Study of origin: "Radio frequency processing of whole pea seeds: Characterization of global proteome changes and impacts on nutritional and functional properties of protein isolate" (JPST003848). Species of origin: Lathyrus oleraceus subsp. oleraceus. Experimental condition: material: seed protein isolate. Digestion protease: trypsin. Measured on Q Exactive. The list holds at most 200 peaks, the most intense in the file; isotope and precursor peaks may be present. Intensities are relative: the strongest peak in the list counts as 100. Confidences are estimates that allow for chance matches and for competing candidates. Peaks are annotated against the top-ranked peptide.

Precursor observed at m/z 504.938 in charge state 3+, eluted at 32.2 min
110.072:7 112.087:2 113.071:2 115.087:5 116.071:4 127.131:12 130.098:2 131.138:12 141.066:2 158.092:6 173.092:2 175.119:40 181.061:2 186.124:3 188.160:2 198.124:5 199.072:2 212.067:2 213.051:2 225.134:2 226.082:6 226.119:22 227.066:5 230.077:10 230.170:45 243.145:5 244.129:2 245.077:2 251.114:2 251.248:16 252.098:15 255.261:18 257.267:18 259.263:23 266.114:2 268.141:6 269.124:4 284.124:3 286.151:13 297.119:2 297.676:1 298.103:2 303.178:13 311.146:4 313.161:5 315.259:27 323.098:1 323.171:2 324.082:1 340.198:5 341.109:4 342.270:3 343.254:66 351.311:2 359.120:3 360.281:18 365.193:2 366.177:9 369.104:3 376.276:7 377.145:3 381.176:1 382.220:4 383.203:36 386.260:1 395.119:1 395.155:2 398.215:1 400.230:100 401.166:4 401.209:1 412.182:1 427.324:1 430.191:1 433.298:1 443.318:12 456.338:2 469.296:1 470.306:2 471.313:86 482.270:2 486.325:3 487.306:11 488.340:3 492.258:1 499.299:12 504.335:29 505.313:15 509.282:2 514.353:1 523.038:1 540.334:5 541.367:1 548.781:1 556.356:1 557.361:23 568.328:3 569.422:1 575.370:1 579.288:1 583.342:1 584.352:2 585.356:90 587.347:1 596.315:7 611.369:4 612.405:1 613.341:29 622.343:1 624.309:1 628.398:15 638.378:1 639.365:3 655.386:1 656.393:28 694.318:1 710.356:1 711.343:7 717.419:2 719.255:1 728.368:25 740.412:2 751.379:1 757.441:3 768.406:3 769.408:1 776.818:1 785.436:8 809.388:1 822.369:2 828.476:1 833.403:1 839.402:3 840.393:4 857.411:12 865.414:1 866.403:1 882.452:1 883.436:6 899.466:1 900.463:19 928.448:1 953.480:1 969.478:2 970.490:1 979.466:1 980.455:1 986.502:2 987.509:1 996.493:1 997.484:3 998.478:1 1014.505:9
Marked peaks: immonium R-NH3 = 112.087 | reporter = 127.131 | reporter = 131.138 | y1-NH3 = 158.092 | y1 = 175.119 | PQ-CO internal = 198.124 | PQ internal = 226.119 | ED-H2O internal = 227.066 | DN internal = 230.077 | intact tag = 230.170 | ED internal = 245.077 | y2-NH3 = 286.151 | y2 = 303.178 | a1 = 315.259 | EDN-H2O internal = 341.109 | b1 = 343.254 | EDN internal = 359.120 | y3-H2O = 382.220 | y3-NH3 = 383.203 | y3 = 400.230 | a2 = 443.318 | b2 = 471.313 | y4-NH3 = 482.270 | y4 = 499.299 | a3 = 557.361 | b3-NH3 = 568.328 | b3 = 585.356 | y5-NH3 = 596.315 | y5 = 613.341 | a4 = 628.398 | b4-H2O = 638.378 | b4-NH3 = 639.365 | b4 = 656.393 | y6-H2O = 710.356 | y6-NH3 = 711.343 | y6 = 728.368 | a5 = 757.441 | b5-NH3 = 768.406 | b5-NH3 iso1 = 769.408 | b5 = 785.436 | y7-H2O = 839.402 | y7 = 857.411 | b6-H2O = 882.452 | b6-NH3 = 883.436 | b6 = 900.463 | y8 = 928.448 | b7-H2O = 996.493 | b7-NH3 = 997.484 | b7 = 1014.505
Rank 1: (tmt)-IQNAEDNVPQR
Confidence: 0.99
Mods: a TMT 6/10/11-plex tag on the N-terminus; Elemental formula: C60[13C]4H106N19[15N]O22; Theoretical neutral mass: 1511.7895 Da; Share of listed intensity explained: 70%; Bond coverage: 10 of 10; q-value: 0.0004; Protein: Seed biotin-containing protein sbp65 (KIW84_057597, A0A9D4X2N1); Protein positions: 18-28; Observed mass: 1511.792 Da; Stretches of unproven order: none